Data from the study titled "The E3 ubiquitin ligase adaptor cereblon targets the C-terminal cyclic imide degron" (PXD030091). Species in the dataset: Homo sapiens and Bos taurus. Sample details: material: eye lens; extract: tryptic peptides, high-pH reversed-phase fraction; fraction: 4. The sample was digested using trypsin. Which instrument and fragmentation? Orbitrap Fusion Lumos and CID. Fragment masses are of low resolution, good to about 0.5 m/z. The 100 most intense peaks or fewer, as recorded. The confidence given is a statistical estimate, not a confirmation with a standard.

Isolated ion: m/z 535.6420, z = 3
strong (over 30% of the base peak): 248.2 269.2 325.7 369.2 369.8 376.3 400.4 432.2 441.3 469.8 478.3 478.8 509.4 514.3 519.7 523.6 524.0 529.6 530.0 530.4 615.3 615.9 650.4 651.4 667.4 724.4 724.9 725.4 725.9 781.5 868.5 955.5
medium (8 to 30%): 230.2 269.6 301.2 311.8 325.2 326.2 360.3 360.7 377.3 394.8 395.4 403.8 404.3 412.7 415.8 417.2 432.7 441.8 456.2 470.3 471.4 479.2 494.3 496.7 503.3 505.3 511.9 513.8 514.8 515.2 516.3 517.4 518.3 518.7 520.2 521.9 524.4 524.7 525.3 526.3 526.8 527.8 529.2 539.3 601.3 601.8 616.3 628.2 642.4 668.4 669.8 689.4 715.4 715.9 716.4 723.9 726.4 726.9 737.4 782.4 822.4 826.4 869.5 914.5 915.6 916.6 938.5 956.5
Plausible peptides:
1) [+229.1629]-AVHLSSGGQYK[+229.1629] (prob. 99%)
Modified residues: a TMT 6/10/11-plex tag on the N-terminus and a TMT 6/10/11-plex tag on K11 | Calculated mass: 1603.9088 Da | Error: -2.9 ppm | Share of listed intensity explained: 43% | Bonds covered: 10 of 10 | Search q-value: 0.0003 | From protein: Gamma-crystallin S (CRYGS, P06504) | Location: 85-95 | Taxon: Bos taurus | Measured neutral mass: 1603.904 Da | Stretches of unproven order: none
Ions assigned: y1 at 376.3, y4 at 724.4, p-H2O^3+ at 530.0, b5^2+ at 369.2, b4 at 650.4, y7^2+ at 478.3, b4^2+ at 325.7, b8^2+ at 469.8, y7 at 955.5, b10^2+ at 615.3, b2 at 400.4, b3^2+ at 269.2, y5 at 781.5, b7^2+ at 441.3, y6 at 868.5, y3 at 667.4, a3 at 509.4, b4 isotope at 651.4, b6^2+ at 412.7, y1 isotope at 377.3, y6 isotope at 869.5, y5 isotope at 782.4, y7 isotope at 956.5, b8 or y7-NH3 at 938.5, y2 at 539.3, b5 at 737.4, b1 at 301.2, y3 isotope at 668.4